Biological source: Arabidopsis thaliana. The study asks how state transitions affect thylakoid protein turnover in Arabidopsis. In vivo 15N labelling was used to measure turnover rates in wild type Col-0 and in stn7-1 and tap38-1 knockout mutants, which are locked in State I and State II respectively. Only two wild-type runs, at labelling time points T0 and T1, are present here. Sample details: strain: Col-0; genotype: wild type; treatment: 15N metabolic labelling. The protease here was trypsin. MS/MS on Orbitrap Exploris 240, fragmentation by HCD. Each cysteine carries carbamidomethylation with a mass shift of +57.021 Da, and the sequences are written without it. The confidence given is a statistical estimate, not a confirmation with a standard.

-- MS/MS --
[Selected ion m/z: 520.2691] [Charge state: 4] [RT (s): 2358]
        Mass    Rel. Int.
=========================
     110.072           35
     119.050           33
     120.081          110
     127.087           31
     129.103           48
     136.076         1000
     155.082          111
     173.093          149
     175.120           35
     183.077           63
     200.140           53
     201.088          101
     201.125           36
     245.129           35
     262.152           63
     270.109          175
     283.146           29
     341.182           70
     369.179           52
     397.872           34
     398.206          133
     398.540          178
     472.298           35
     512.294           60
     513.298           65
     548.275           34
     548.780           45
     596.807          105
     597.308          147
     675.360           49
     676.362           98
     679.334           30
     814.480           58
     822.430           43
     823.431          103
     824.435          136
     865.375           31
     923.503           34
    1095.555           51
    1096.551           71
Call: KVPFISEDIALECEGKDK
Confidence in the match: weak
Measured neutral mass: 2077.047 Da
Fragment assignments: 865.375 is y7, 472.298 is b4, 129.103 is y1-H2O, 120.081 is immonium F